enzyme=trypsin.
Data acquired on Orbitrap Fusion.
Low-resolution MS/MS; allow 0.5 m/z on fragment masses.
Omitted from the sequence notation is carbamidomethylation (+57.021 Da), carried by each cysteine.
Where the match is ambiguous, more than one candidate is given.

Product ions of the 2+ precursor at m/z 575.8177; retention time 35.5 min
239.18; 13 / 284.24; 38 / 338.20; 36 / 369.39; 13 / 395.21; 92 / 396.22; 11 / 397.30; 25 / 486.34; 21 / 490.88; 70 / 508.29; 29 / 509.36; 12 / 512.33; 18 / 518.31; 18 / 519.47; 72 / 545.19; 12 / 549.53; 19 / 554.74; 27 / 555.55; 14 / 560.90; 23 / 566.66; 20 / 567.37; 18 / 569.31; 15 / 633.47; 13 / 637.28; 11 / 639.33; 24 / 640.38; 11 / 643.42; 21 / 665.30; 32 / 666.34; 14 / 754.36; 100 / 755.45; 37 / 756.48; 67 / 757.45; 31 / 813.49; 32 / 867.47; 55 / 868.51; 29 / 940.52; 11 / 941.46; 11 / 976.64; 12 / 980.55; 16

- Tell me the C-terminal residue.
  R = arginine.

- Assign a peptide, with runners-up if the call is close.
  GLLLDMIGYR (confidence 0.99)

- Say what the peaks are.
  284.24 b3, 338.20 y2, 395.21 y3, 396.22 y3 M+1, 397.30 b4, 490.88 y8²⁺, 508.29 y4, 509.36 y4 M+1, 512.33 b5, 566.66 parent-H2O²⁺, 639.33 y5, 640.38 y5 M+1, 643.42 b6, 754.36 y6, 755.45 y6 M+1, 756.48 b7, 757.45 b7 M+1, 813.49 b8, 867.47 y7, 868.51 y7 M+1, 976.64 b9, 980.55 y8

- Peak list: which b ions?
  b3, b4, b5, b6, b7, b8 and b9.

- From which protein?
  TetR/AcrR family transcriptional regulator (PTZ04_12685, A0ABT5UTE0), residues 85 to 94; it is shared, with other genes numbering 1.

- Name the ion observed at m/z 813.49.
  At m/z 813.49 the ion is b8, which denotes the first 8 residues (GLLLDMIG), charge 1+.

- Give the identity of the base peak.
  m/z 754.36: y6, the last 6 residues (DMIGYR), charge 1+.